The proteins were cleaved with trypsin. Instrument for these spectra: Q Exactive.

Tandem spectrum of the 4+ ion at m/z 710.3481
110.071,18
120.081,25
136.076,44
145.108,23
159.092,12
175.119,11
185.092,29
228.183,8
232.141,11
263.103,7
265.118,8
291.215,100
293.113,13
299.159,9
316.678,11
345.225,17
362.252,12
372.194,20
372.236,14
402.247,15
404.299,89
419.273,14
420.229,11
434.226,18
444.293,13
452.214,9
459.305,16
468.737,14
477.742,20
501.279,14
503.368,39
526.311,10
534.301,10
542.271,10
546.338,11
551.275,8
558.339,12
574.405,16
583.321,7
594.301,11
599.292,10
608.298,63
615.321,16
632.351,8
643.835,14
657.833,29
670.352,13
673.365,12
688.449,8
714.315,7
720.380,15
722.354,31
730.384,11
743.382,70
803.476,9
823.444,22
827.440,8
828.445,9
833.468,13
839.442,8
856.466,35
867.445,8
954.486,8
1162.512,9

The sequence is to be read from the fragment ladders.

For precursor m/z 710.3481 and charge 4+: neutral mass 2837.363 Da.

The y-ion series, read from the C-terminus, with a start of 19.018 (water plus a proton):
y1 291.215: +272.197 = K(+144.10)
y2 404.299: +113.084 = L/I
y3 503.368: +99.069 = V
y4 574.405: +71.037 = A
y5 688.449: +114.044 = N
y6 803.476: +115.027 = D
Subtract the last y ion from the whole peptide (MH+): 2034.89 = a gap (residues unknown)

b ladder, read from the N-terminal end, beginning with a proton (1.007):
b1 232.141: +231.134 = S with the terminal +144.10
b2 345.225: +113.084 = L/I
b3 444.293: +99.068 = V
b4 558.339: +114.046 = N
b5 673.365: +115.026 = maybe D
b6 730.384: +57.019 = G
b7 867.445: +137.061 = H
b8 954.486: +87.041 = S

The complement of y 803.476 lies 1081.42 from b 954.486: a gap (residues unknown)

These singly charged ions give only part of the sequence: [iTRAQ4plex]-SLVN<gap 115.026>GHS<gap 1081.42>DNAVLK[iTRAQ4plex]. Read L as L or I.

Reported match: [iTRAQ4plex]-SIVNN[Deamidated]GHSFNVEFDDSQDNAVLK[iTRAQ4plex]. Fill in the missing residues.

115.026 = N[Deamidated] (calculated 115.027)
1081.42 = FNVEFDDSQ (calculated 1081.435)
The peptide's calculated mass is 2837.371 Da.

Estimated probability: 0.99
Peak labels:
m/z 110.071: H immonium
m/z 120.081: F immonium
m/z 145.108: intact tag
m/z 232.141: b1
m/z 263.103: int. FD
m/z 291.215: y1
m/z 345.225: b2
m/z 404.299: y2
m/z 434.226: b7²⁺
m/z 444.293: b3
m/z 468.737: b8-H2O²⁺
m/z 477.742: b8²⁺
m/z 503.368: y3
m/z 542.271: b9-H2O²⁺
m/z 551.275: b9²⁺
m/z 558.339: b4
m/z 574.405: y4
m/z 599.292: b10-H2O²⁺
m/z 608.298: b10²⁺
m/z 657.833: b11²⁺
m/z 673.365: b5
m/z 688.449: y5
m/z 722.354: b12²⁺
m/z 730.384: b6
m/z 803.476: y6
m/z 867.445: b7
m/z 954.486: b8